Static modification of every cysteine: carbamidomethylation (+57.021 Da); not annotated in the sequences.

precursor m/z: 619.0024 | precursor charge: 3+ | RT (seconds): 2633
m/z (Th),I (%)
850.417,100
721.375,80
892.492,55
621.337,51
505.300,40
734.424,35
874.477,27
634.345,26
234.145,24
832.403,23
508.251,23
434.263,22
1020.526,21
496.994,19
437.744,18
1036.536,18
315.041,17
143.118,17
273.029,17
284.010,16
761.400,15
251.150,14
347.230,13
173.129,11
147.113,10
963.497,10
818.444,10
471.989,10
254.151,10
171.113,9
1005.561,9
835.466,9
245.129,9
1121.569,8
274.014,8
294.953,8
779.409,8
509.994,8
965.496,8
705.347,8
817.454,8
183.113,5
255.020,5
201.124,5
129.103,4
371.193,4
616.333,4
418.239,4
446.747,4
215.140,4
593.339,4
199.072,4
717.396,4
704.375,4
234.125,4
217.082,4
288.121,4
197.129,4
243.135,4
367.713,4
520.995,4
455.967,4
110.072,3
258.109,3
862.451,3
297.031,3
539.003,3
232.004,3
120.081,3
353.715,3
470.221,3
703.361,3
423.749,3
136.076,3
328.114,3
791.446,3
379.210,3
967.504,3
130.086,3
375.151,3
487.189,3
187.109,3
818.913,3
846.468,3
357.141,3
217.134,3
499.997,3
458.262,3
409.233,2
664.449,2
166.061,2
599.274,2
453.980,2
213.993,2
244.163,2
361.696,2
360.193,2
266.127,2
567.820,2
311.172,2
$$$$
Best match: IHQELLTGIESEASLSK (99%)
Modified residues: none
Precursor error: +6.4 ppm
Matched intensity: 73%
Bonds covered: 15 of 16
From protein: Protein AKNAD1 (AKNAD1, Q5T1N1)
Protein positions: 338-354
Precursor neutral mass: 1853.985 Da
Assigned peaks:
- 147.113: y(1)
- 234.145: y(2)
- 347.230: y(3)
- 434.263: y(4)
- 505.300: y(5)
- 634.345: y(6)
- 721.375: y(7)
- 850.417: y(8)
- 963.497: y(9)
- 1020.526: y(10)
- 1121.569: y(11)
- 251.150: b(2)
- 379.210: b(3)
- 508.251: b(4)
- 621.337: b(5)
- 311.172: b(5)²⁺
- 734.424: b(6)
- 367.713: b(6)²⁺
- 835.466: b(7)
- 418.239: b(7)²⁺
- 892.492: b(8)
- 446.747: b(8)²⁺
- 567.820: b(10)²⁺
- 129.103: y(1)-H2O
- 130.086: y(1)-NH3
- 616.333: y(6)-H2O
- 703.361: y(7)-H2O
- 832.403: y(8)-H2O
- 862.451: y(16)-H2O²⁺
- 717.396: b(6)-NH3
- 817.454: b(7)-H2O
- 818.444: b(7)-NH3
- 409.233: b(7)-H2O²⁺
- 874.477: b(8)-H2O
- 437.744: b(8)-H2O²⁺
- 593.339: a(5)
- 143.118: internal-GI-CO
- 171.113: internal-GI
- 173.129: internal-SL-CO
- 183.113: internal-SL-H2O
- 197.129: internal-LT-H2O
- 199.072: internal-ES-H2O
- 201.124: internal-SL
- 215.140: internal-LT
- 217.082: internal-ES
- 243.135: internal-EL
- 258.109: internal-QE
- 266.127: internal-HQ
- 288.121: internal-SEA
- 371.193: internal-QEL
- 375.151: internal-SEAS
- 110.072: H immonium

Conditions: The sample material stems from Homo sapiens. Fragmentation: HCD.